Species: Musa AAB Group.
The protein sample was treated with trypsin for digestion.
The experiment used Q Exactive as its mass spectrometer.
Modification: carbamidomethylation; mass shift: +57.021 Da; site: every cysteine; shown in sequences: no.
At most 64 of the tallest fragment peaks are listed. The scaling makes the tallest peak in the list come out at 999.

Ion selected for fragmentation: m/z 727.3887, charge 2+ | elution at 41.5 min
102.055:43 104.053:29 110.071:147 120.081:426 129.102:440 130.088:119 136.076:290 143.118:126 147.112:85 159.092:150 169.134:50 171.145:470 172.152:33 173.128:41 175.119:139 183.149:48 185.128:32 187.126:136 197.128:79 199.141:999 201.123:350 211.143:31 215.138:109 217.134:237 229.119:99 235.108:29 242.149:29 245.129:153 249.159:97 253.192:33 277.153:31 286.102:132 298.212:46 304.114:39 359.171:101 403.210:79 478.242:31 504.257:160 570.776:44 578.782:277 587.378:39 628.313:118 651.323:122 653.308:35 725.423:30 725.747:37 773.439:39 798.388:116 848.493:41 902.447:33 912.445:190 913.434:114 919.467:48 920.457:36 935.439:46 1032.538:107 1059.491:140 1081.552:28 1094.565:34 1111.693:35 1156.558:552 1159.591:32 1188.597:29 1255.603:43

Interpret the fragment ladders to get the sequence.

The precursor appears at m/z 727.3887 with charge 2+; its neutral mass is 1452.763 Da.

Reading the y ions from the C-terminus, with water plus a proton (19.018) as the start:
y1 175.119: +156.101 = R
y3 403.210: +228.091 = tentatively M + P, or N + N, order unknown
y4 504.257: +101.047 = T
y5 651.323: +147.066 = F
y6 798.388: +147.065 = F
y7 912.445: +114.057 = N
y9 1156.558: +244.113 = tentatively F + P, or L/I + M, order unknown
From the last y ion to the intact peptide (MH+): 297.21 = a stretch that the mass alone does not identify

The b ions, taken from the N-terminus, build up from a proton (1.007):
b2 199.141: +198.134 = a gap consistent with V + V
b3 298.212: +99.071 = V

Result: <198.134>V<244.113>NFFT<228.091>R, incomplete where a mass is shown.

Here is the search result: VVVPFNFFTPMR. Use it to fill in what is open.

198.134 Da is VV, whose residues add up to 198.137.
244.113 Da is PF, whose residues add up to 244.121.
228.091 Da is PM, whose residues add up to 228.093.
Total: 1452.759 Da calculated, 1452.763 Da from the precursor.

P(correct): 99%
Annotated peaks:
- 175.119: y1
- 403.210: y3
- 504.257: y4
- 651.323: y5
- 798.388: y6
- 912.445: y7
- 1059.491: y8
- 1156.558: y9
- 578.782: y9++
- 628.313: y10++
- 199.141: b2
- 298.212: b3
- 169.134: internal VP-CO
- 197.128: internal VP
- 217.134: internal PF-CO
- 245.129: internal PF
- 359.171: internal PFN
- 653.308: internal PFNFF
- 104.053: M immonium
- 120.081: F immonium